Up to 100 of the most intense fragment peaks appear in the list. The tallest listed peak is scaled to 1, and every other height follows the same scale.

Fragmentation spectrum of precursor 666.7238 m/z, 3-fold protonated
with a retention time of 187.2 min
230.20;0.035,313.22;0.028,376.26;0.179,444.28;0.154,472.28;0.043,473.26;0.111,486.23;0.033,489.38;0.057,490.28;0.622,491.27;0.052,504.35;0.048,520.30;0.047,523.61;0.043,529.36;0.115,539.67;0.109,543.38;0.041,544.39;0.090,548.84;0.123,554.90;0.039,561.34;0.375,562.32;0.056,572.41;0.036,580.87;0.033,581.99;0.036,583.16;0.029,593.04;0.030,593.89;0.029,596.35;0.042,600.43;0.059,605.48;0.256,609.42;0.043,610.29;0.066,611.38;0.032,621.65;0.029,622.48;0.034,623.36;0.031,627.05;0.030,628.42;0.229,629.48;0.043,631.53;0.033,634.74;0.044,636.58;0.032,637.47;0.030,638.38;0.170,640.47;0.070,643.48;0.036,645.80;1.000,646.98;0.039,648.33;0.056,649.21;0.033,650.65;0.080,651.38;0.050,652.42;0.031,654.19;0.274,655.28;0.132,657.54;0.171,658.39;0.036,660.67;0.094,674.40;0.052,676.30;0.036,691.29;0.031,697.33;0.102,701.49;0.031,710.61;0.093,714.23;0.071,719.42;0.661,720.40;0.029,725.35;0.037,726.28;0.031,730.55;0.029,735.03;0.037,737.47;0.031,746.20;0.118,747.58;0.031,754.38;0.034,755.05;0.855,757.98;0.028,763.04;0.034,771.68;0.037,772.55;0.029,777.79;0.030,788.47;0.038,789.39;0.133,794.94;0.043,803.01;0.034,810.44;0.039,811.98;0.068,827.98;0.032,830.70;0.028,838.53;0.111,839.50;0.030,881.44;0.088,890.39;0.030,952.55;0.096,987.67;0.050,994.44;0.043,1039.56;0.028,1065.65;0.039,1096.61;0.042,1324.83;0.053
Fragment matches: {"376.26": "y1", "490.28": "y2", "561.34": "y3", "674.40": "y4", "789.39": "y5", "580.87": "y9++", "444.28": "b2", "628.42": "b4", "725.35": "b5", "838.53": "b6", "952.55": "b7", "1039.56": "b8", "520.30": "b8++", "1096.61": "b9", "548.84": "b9++", "605.48": "b10++", "1324.83": "b11", "719.42": "b12++", "755.05": "b13++", "811.98": "b14++", "473.26": "y2-NH3", "543.38": "y3-H2O", "544.39": "y3-NH3", "710.61": "b12-H2O++", "746.20": "b13-H2O++", "697.33": "a5", "660.67": "parent-H2O+++", "491.27": "y2 13C", "562.32": "y3 13C", "629.48": "b4 13C", "839.50": "b6 13C"}
Suggested sequence: [TMT6plex]-TLPSPLNSGLDLANK[TMT6plex]
Confidence: 0.99
PTMs: a TMT 6/10/11-plex tag on the N-terminus and a TMT 6/10/11-plex tag on K15 | Chemical formula: C83[13C]8H154N20[15N]2O27 | Error: -3.4 ppm | Matched intensity: 53% | Bond coverage: 12 of 14 | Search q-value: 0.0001 | Protein's organism: Rattus norvegicus | Neutral mass: 1997.150 Da | Termini: one end was not made by the enzyme | Order not fixed by the main ion series: T1-L2, P3-S4

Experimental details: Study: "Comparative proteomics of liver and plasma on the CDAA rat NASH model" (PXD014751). Species sampled: Rattus norvegicus. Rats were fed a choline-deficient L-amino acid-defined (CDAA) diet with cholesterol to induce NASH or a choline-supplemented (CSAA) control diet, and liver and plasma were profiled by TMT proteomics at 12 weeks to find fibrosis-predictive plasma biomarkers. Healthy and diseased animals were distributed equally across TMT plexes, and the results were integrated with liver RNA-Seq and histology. Conditions of this sample: strain: Han Wistar (RjHan:WI); time: 12 weeks on diet; diet: CDAA and CSAA animals mixed in one TMT plex. Digestion was done with trypsin. The instrument in this experiment was Orbitrap Fusion Lumos; ions were fragmented by CID. Fragment tolerance: 0.5 m/z.